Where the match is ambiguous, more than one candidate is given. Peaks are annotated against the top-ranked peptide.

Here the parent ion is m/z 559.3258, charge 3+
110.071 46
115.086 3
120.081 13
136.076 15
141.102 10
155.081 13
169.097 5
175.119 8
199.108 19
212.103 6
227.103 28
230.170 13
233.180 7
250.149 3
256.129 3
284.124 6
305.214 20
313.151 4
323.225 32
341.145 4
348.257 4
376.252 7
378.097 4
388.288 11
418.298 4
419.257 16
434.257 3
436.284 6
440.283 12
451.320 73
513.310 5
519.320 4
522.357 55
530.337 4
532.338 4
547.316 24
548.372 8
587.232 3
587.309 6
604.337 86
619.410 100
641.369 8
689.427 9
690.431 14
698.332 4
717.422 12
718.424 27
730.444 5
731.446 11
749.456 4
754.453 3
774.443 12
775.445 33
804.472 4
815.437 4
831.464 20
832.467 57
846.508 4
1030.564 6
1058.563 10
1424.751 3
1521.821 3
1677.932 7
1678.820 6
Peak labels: y1 +K[TMTpro] = 451.320 | y2 +A = 522.357 | y3 +P = 619.410 | b1 +[TMTpro]-N = 419.257 | b2 +Q = 547.316 | b3 +G = 604.337 | b4 +L = 717.422 | b5 +G = 774.443 | b6 +G = 831.464 | y4-H2O = 730.444 | b3-NH3 = 587.309 | a2 = 519.320 | a4 = 689.427 | PA-CO internal = 141.102 | GP internal = 155.081 | PA internal = 169.097 | PE-CO internal = 199.108 | GGP internal = 212.103 | PE internal = 227.103 | GPE internal = 284.124 | GGPE internal = 341.145 | whole tag = 305.214
Suggested sequence: [TMTpro]-NQGLGGPEPAK[TMTpro], confident, 99%
Modifications: a TMTpro tag on the N-terminus and a TMTpro tag on K11
Elemental formula: C61[13C]14H124N16[15N]4O22
Monoisotopic mass: 1674.9550 Da
Mass error: +0.3 ppm
Intensity explained: 55%
Protein match: Microtubule-associated protein 6 (Map6, Q63560)
Location: 813-823
Protein's organism: Rattus norvegicus
Order not fixed by the main ion series: P7-E8

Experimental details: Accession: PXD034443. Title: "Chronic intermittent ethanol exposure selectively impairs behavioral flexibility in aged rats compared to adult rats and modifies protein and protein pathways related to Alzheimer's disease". organism=Rattus norvegicus. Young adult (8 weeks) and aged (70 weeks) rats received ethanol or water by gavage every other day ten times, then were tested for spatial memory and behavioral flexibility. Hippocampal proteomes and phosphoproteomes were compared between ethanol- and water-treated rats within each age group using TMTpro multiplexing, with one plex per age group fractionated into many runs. Conditions of this sample: material: hippocampus; time: young adult (8 weeks old at start); tmt mix: ethanol gavage and water gavage rats; fraction: 24. enzyme=trypsin. Tandem mass spectra were obtained on Q Exactive HF.